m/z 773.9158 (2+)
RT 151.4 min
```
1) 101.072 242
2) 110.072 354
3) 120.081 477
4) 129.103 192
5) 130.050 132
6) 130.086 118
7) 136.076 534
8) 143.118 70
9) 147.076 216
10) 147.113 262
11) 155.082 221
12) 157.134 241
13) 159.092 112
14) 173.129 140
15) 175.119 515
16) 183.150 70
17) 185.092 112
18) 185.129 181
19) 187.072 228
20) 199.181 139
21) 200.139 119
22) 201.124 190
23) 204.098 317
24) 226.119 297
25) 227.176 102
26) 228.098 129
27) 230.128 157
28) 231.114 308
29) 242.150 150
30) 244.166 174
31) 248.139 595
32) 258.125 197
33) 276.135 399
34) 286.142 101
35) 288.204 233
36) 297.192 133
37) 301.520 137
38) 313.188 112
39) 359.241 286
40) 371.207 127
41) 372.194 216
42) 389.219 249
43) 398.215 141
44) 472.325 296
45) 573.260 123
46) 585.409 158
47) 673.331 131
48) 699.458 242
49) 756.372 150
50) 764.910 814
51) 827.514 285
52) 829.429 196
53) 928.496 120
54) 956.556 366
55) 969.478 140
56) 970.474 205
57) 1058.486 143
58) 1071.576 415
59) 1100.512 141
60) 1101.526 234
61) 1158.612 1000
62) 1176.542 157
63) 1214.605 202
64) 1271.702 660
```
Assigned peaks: 175.119 (y1 +R) | 288.204 (y2 +L) | 359.241 (y3 +A) | 472.325 (y4 +L) | 585.409 (y5 +I) | 699.458 (y6 +N) | 827.514 (y7 +Q) | 956.556 (y8 +E) | 1071.576 (y9 +D) | 1158.612 (y10 +S) | 1271.702 (y11 +L) | 276.135 (b2 +QF) | 389.219 (b3 +L) | 258.125 (b2-H2O) | 371.207 (b3-H2O) | 372.194 (b3-NH3) | 1058.486 (b9-NH3) | 101.072 (a1) | 248.139 (a2) | 764.910 (parent-H2O^2) | 157.134 (int. LA-CO) | 173.129 (int. LS-CO) | 185.129 (int. LA) | 199.181 (int. IL-CO) | 201.124 (int. LS) | 227.176 (int. IL) | 120.081 (immonium F)
Plausible peptides:
- QFLSDEQNILALR (prob. 0.99)
Modifications: none; Chemical formula: C68H111N19O22; Calculated monoisotopic mass: 1545.8151 Da; Error: +1.3 ppm; Neutral mass: 1545.817 Da; Order taken from the database: Q1-F2

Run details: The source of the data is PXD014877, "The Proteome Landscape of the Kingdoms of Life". Sample details: organism: Gallus gallus; fraction: high-pH fraction 7. Digest: trypsin. The fragmentation method was HCD, and the measurements were made on Q Exactive.